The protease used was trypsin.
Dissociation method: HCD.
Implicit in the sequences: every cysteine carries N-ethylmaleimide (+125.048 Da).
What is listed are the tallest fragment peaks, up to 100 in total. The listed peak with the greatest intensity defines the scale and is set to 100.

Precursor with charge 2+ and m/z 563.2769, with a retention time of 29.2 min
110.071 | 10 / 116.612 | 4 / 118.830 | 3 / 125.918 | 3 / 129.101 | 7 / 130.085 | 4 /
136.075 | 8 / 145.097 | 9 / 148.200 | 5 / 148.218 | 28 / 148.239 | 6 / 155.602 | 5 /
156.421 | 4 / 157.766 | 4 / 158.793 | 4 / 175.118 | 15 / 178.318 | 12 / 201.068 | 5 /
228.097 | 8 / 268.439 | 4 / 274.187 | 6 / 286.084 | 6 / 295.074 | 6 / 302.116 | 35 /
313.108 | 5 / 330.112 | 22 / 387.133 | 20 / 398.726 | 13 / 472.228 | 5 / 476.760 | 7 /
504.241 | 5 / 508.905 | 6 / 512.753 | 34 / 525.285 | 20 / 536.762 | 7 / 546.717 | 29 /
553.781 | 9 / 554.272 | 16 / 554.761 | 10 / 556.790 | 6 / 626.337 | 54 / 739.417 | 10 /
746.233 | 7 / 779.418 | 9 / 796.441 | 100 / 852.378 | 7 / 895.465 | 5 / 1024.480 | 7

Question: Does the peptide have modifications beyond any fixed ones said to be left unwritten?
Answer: None to report.

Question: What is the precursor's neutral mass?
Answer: Multiplying (m/z − 1.00728) by 2 gives a neutral mass of 1124.539 Da.

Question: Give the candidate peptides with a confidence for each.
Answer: TCGLTNHVR
Confidence: 99%

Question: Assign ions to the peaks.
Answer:
ion	m/z
y(7)	796.441
y(5)	626.337
a(2)	302.116
y(8)(2+)	512.753
b(2)	330.112
b(3)	387.133
y(4)	525.285
prec-18(2+)	554.272
y(1)	175.118
y(7)(2+)	398.726
prec-17(2+)	554.761
y(6)	739.417
imm. H	110.071
y(7)-17	779.418
y(2)	274.187
CG internal	286.084
y(8)-17(2+)	504.241

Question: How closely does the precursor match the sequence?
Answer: Referenced to the computed m/z of 563.2771, the error is -0.4 ppm.

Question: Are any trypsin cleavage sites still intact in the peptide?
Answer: None present.